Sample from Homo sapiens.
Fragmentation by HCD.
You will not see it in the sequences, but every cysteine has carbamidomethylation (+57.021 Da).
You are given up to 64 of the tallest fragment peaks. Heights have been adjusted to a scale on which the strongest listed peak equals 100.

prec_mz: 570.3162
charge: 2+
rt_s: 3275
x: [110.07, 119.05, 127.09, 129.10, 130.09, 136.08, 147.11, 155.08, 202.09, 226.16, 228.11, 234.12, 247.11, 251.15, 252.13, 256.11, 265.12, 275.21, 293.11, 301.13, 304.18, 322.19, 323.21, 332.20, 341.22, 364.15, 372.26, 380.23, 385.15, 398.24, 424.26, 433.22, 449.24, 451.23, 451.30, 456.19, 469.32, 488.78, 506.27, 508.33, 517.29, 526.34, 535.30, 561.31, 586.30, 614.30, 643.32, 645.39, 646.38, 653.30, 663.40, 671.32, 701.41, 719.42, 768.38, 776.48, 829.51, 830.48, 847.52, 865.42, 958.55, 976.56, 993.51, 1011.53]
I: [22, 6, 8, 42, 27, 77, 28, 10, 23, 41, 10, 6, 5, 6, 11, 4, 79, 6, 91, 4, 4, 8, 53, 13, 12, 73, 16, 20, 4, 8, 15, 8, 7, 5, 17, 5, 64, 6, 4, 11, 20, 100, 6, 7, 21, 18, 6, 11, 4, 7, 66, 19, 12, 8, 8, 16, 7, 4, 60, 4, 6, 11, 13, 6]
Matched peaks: 147.11 y1, 275.21 y2, 372.26 y3, 469.32 y4, 526.34 y5, 663.40 y6, 332.20 y6++, 776.48 y7, 847.52 y8, 424.26 y8++, 976.56 y9, 488.78 y9++, 293.11 b2, 364.15 b3, 614.30 b5, 671.32 b6, 865.42 b8, 993.51 b9, 129.10 y1-H2O, 130.09 y1-NH3, 451.30 y4-H2O, 380.23 y7-NH3++, 958.55 y9-H2O, 653.30 b6-H2O, 265.12 a2, 586.30 a5, 643.32 a6, 561.31 prec-H2O++, 127.09 internal GP-CO, 155.08 internal GP, 226.16 internal PK, 251.15 internal LH, 252.13 internal GPP, 322.19 internal ALH, 323.21 internal PPK, 451.23 internal EALH, 110.07 Imm-H, 136.08 Imm-Y
ID: YEALHGPPKK
Estimated probability: 0.99
Could also be: none close
Mods: none | Explained intensity: 84% | Bonds covered: 9 of 9 | Neutral mass: 1138.618 Da